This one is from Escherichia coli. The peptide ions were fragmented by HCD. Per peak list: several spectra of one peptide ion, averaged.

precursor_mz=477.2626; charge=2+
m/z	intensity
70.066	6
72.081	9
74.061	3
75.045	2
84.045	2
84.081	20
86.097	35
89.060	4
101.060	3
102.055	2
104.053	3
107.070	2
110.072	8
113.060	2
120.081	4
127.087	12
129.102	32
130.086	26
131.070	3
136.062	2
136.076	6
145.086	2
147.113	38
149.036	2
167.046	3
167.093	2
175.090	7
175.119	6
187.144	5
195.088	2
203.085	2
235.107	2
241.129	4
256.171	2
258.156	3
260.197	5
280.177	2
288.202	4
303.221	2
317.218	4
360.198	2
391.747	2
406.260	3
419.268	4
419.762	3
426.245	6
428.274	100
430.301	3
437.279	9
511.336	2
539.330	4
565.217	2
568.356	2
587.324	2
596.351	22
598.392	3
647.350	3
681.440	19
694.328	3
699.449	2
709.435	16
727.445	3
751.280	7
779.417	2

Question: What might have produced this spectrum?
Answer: TRVS[Phospho]LGLK
ID confidence: very strong
Other candidates: -

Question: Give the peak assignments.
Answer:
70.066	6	?
72.081	9	V immonium
74.061	3	a1
75.045	2	?
84.045	2	?
84.081	20	K-17 immonium
86.097	35	L/I immonium
89.060	4	?
101.060	3	?
102.055	2	?
104.053	3	?
107.070	2	?
110.072	8	?
113.060	2	?
120.081	4	?
127.087	12	?
129.102	32	y1-18
130.086	26	y1-17
131.070	3	?
136.062	2	?
136.076	6	?
145.086	2	?
147.113	38	y1
149.036	2	?
167.046	3	?
167.093	2	?
175.090	7	?
175.119	6	?
187.144	5	?
195.088	2	?
203.085	2	?
235.107	2	?
241.129	4	b2-17
256.171	2	?
258.156	3	b2
260.197	5	y2
280.177	2	?
288.202	4	?
303.221	2	?
317.218	4	y3
360.198	2	?
391.747	2	?
406.260	3	?
419.268	4	?
419.762	3	?
426.245	6	b4-98
428.274	100	parent-98^2
430.301	3	y4
437.279	9	?
511.336	2	?
539.330	4	b5-98
565.217	2	?
568.356	2	?
587.324	2	?
596.351	22	b6-98
598.392	3	y6-98
647.350	3	?
681.440	19	?
694.328	3	b6
699.449	2	?
709.435	16	b7-98
727.445	3	?
751.280	7	?
779.417	2	?

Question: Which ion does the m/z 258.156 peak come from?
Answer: The identity of the m/z 258.156 peak is b2: the first 2 residues (TR), charge 1+.

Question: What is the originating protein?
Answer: Small ribosomal subunit protein bS1 (rpsA, P0AG67), residues 253 to 260.